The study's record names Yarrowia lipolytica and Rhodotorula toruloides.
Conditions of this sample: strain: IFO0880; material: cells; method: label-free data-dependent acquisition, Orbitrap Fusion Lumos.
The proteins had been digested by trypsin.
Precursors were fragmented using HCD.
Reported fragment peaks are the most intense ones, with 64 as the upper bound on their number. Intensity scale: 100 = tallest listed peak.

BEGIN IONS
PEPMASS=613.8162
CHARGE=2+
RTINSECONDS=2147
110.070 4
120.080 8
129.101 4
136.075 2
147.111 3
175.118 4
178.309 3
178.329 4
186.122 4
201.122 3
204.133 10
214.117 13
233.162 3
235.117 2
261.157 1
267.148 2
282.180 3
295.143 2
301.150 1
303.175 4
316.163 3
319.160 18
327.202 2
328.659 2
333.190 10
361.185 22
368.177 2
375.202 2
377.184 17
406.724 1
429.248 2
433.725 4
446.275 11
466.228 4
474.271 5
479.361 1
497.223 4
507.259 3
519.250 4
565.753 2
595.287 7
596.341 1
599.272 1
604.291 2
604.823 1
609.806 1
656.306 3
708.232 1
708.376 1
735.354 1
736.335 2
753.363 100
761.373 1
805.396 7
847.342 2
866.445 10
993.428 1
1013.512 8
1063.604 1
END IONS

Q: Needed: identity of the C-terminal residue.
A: That is arginine (R).

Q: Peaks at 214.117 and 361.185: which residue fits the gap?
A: The gap is 147.068, which matches phenylalanine (F), residue mass 147.068.

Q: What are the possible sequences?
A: GGVFIPHSEQR
Match probability: 99%

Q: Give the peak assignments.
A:
  753.363 y6
  361.185 b4
  377.184 y6++
  214.117 b3
  446.275 a5
  333.190 a4
  866.445 y7
  120.080 Imm-F
  1013.512 y8
  474.271 b5
  519.250 y4
  110.070 Imm-H
  175.118 y1
  303.175 y2
  186.122 a3
  433.725 y7++
  507.259 y8++
  233.162 int FI-CO
  656.306 y5
  736.335 y6-NH3
  328.659 y5++
  235.117 int PH
  368.177 y6-H2O++
  735.354 y6-H2O
  261.157 int FI
  708.376 b7

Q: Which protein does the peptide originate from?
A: Large ribosomal subunit protein uL18 C-terminal eukaryotes domain-containing protein (AAT19DRAFT_13610, A0A2T0AC36, Rhodotorula toruloides), residues 189 to 199 (not unique: other genes encoding it, 1).

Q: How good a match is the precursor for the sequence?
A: With a calculated m/z of 613.8175, the error comes to -2.1 ppm.

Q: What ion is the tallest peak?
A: The identity of the m/z 753.363 peak is y6: the last 6 residues (PHSEQR), charge 1+.

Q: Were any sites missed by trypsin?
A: None.